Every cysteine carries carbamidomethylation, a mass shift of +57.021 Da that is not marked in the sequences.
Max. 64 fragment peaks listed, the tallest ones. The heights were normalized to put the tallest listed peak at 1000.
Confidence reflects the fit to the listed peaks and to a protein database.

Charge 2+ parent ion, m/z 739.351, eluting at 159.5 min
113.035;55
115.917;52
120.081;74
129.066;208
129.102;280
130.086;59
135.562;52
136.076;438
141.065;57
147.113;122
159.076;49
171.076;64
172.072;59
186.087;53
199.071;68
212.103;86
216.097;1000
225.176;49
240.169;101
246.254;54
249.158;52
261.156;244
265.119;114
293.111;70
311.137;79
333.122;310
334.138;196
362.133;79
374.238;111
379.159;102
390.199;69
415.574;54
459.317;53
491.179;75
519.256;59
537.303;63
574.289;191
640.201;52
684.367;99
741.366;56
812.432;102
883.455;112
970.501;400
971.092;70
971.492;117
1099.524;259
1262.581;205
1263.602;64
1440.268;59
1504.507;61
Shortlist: {"TNYESAQFYLNK": 0.99}
Intensity explained: 65% | Bonds covered: 10 of 11 | Source protein: C-CAP/cofactor C-like domain-containing protein (TRIADDRAFT_63338, B3S128) | Neutral mass: 1476.687 Da
Assigned peaks:
216.10,b2
136.08,immonium Y
970.50,y8
129.10,y1-H2O
1099.52,y9
261.16,y2
1262.58,y10
147.11,y1
265.12,int(YE-CO)
883.46,y7
374.24,y3
379.16,b3
812.43,y6
684.37,y5
362.13,b3-NH3
311.14,int(FY)
491.18,b4-NH3
120.08,immonium F
293.11,int(YE)
199.07,b2-NH3
537.30,y4
130.09,y1-NH3
141.07,int(SA-H2O)
159.08,int(SA)

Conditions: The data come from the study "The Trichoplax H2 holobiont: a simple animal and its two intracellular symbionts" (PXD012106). The origin of the sample is Trichoplax sp. H2. Sample conditions: material: whole animals. The peptides result from digestion with trypsin. MS2 spectra: HCD, acquired on Q Exactive.